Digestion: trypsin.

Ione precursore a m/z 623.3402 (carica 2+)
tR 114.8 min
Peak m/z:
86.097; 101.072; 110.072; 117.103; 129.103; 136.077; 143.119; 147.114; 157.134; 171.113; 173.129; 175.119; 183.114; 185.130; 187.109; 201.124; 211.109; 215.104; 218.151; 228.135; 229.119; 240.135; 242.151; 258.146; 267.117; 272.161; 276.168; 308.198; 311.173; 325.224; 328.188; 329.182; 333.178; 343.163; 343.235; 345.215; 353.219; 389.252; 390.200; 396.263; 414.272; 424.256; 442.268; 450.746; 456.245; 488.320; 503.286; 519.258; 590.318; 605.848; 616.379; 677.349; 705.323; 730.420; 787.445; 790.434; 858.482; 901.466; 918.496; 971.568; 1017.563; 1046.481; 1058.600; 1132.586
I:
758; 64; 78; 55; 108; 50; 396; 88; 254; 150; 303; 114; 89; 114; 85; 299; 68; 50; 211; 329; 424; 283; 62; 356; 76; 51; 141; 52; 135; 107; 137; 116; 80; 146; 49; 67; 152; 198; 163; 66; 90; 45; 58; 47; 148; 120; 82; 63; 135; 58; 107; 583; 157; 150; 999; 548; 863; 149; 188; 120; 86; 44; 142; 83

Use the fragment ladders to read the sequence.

The precursor is at m/z 623.3402, its charge is 2+, and its neutral mass is 1244.666 Da.

y-ion series, C-terminus onward, starting at 19.018 (water plus a proton):
y1 147.114: +128.096 = K
y2 218.151: +71.037 = A
y3 333.178: +115.027 = D
y4 390.200: +57.022 = G
y5 503.286: +113.086 = L/I
y6 590.318: +87.032 = S
y7 677.349: +87.031 = S
y8 790.434: +113.085 = L/I
y9 918.496: +128.062 = Q
y10 1017.563: +99.067 = V
y11 1132.586: +115.023 = D
Interval from the last y ion to the full peptide (MH+): 113.09 = L/I

From the N-terminus, the b series, with one proton (1.007) as its origin:
b2 229.119: +228.112 = a gap, perhaps D + L/I, or E + V, or M + P
b3 328.188: +99.069 = V
b4 456.245: +128.057 = Q

IDVQISSIGDAK, calculated mass 1244.661 Da, is the peptide that was matched. Telling L from I takes more than these masses.

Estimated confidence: very high
Interpreted peaks:
* 86.097 = imm. L/I
* 101.072 = imm. Q
* 129.103 = y1-H2O
* 147.114 = y1
* 201.124 = a2
* 211.109 = b2-H2O
* 218.151 = y2
* 229.119 = b2
* 240.135 = internal SIG-H2O
* 258.146 = internal SIG
* 311.173 = internal QIS-H2O
* 328.188 = b3
* 329.182 = internal QIS
* 333.178 = y3
* 343.163 = internal DVQ
* 390.200 = y4
* 450.746 = y9-H2O++
* 456.245 = b4
* 503.286 = y5
* 590.318 = y6
* 677.349 = y7
* 790.434 = y8
* 901.466 = y9-NH3
* 918.496 = y9
* 1017.563 = y10
* 1132.586 = y11